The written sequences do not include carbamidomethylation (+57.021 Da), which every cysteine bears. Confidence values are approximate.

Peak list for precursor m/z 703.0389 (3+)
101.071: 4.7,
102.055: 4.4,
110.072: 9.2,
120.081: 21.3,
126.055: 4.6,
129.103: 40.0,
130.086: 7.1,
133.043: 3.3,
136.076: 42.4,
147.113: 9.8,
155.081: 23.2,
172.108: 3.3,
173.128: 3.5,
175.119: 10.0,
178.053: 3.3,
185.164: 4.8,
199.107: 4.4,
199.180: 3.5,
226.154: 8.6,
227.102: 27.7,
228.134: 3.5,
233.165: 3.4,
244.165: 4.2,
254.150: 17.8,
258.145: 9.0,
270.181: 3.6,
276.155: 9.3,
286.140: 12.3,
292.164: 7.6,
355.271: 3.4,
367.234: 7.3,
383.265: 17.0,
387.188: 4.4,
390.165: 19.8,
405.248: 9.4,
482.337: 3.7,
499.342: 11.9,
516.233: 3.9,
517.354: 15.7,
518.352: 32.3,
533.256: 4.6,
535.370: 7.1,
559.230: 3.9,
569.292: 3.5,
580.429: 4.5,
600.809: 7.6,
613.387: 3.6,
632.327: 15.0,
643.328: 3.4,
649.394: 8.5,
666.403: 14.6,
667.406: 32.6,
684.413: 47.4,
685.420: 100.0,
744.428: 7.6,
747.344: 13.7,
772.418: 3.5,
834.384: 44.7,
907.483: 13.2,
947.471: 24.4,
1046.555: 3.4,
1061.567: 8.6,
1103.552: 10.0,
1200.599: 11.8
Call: YKLLPEYPGVLSDVQEEK
Confidence: 99%
Close rivals: none found
Modified residues: none
Molecular formula: C97H151N21O31
Theoretical neutral mass: 2106.0885 Da
Precursor error: +3.0 ppm
Share of listed intensity explained: 44%
Source protein: Dihydrofolate reductase (DHFR, P00374)
Residues: 157-174
Organism: Homo sapiens
Residues the ladder does not order: Y1-K2, L4-E6, Q15-E16
Marked peaks: 101.071 imm. Q; 102.055 imm. E; 129.103 y1-H2O; 130.086 y1-NH3; 136.076 imm. Y; 147.113 y1; 254.150 internal PGV; 258.145 y2-H2O; 270.181 internal GVL; 276.155 y2; 292.164 b2; 355.271 internal KLL; 367.234 internal PGVL; 387.188 y3-H2O; 390.165 internal PEY; 405.248 b3; 516.233 y4-NH3; 533.256 y4; 569.292 internal PGVLSD; 600.809 y11^2; 632.327 y5; 744.428 b6; 747.344 y6; 834.384 y7; 907.483 b7; 947.471 y8; 1046.555 y9; 1061.567 b9; 1103.552 y10; 1200.599 y11

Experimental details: The analysed material came from Homo sapiens. Experimental condition: material: colon tissue; method: LC-MS/MS, Q Exactive HF. Enzyme: trypsin. Precursor fragmentation: HCD.